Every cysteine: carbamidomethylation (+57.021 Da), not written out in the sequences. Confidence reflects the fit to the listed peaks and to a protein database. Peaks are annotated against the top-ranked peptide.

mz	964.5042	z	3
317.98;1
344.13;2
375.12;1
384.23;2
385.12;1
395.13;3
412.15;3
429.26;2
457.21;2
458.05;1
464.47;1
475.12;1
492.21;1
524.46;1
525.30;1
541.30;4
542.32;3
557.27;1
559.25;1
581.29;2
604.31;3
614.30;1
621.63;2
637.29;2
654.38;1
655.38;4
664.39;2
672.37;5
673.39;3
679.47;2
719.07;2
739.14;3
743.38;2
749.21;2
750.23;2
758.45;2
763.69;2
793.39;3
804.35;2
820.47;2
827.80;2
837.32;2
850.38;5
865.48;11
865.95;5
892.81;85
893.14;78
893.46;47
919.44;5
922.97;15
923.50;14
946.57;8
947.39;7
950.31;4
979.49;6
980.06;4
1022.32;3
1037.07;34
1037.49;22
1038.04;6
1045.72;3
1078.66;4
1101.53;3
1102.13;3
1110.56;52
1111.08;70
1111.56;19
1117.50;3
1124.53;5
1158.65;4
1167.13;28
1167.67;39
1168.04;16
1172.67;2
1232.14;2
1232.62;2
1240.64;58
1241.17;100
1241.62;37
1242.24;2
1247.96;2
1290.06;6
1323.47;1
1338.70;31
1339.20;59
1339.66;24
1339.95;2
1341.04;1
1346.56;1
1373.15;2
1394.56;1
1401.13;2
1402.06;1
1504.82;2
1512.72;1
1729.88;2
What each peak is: 1729.88 (y15) | 865.48 (y15^2) | 922.97 (y16^2) | 979.49 (y17^2) | 1037.07 (y18^2) | 1110.56 (y19^2) | 1167.13 (y20^2) | 1240.64 (y21^2) | 1290.06 (y22^2) | 1339.20 (y23^2) | 892.81 (y23^3) | 412.15 (b4) | 672.37 (b6) | 1101.53 (y19-H2O^2) | 395.13 (b4-NH3) | 541.30 (b5-H2O) | 655.38 (b6-NH3)
Matches:
* TNPVFLFDLDGTLIDSVYQHVLAWK (confidence 99%)
PTMs: none
Elemental formula: C137H203N31O38
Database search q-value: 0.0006
Measured neutral mass: 2890.491 Da

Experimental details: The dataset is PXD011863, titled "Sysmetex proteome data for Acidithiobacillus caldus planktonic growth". Material from Acidithiobacillus caldus was analysed. Part of a biomining project studying planktonic and mineral-attached (biofilm) cells of acidophilic bacteria during chalcopyrite bioleaching, alone or in combinations and inoculation orders. This dataset holds proteomes of planktonic Acidithiobacillus caldus cells. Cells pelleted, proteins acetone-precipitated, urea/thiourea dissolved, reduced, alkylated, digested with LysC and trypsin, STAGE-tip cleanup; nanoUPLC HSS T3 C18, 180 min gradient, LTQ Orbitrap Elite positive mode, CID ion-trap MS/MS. Protease used: trypsin. Source instrument: LTQ Orbitrap Elite. Low-resolution MS/MS; allow 0.5 m/z on fragment masses.